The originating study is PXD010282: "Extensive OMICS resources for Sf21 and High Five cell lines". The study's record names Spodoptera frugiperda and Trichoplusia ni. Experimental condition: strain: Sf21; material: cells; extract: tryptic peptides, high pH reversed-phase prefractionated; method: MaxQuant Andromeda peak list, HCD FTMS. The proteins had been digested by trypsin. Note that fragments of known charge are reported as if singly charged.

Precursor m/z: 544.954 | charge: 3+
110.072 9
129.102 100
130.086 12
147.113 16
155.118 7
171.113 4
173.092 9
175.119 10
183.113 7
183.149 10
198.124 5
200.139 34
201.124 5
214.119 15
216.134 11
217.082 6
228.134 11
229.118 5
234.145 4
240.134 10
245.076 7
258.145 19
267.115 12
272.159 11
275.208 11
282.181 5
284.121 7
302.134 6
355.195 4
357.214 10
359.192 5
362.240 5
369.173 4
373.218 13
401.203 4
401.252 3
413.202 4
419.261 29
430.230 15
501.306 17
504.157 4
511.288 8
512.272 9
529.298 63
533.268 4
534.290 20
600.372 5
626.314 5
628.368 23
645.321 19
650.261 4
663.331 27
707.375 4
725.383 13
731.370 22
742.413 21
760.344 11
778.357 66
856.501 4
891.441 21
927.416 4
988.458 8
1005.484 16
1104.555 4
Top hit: KETAVVNIDEDGSKK
Confidence: 99%
PTMs: none
Elemental formula: C68H117N19O27
Theoretical neutral mass: 1631.8366 Da
Intensity explained: 82%
Bonds covered: 13 of 14
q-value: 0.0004
Residues whose order the peaks leave open: K1-E2
Annotated peaks: 147.113 -> y1 | 275.208 -> y2 | 362.240 -> y3 | 419.261 -> y4 | 534.290 -> y5 | 663.331 -> y6 | 778.357 -> y7 | 891.441 -> y8 | 1005.484 -> y9 | 1104.555 -> y10 | 258.145 -> b2 | 359.192 -> b3 | 430.230 -> b4 | 529.298 -> b5 | 628.368 -> b6 | 742.413 -> b7 | 129.102 -> y1-18 | 130.086 -> y1-17 | 401.252 -> y4-18 | 645.321 -> y6-18 | 760.344 -> y7-18 | 988.458 -> y9-17 | 240.134 -> b2-18 | 413.202 -> b4-17 | 511.288 -> b5-18 | 512.272 -> b5-17 | 725.383 -> b7-17 | 501.306 -> a5 | 600.372 -> a6 | 171.113 -> internal-AV | 173.092 -> internal-TA | 198.124 -> internal-SK-18 | 200.139 -> internal-NI-28 | 201.124 -> internal-ID-28 | 214.119 -> internal-VN | 216.134 -> internal-SK | 217.082 -> internal-DE-28 | 228.134 -> internal-NI | 229.118 -> internal-ID | 245.076 -> internal-DE | 272.159 -> internal-TAV | 302.134 -> internal-ETA | 401.203 -> internal-ETAV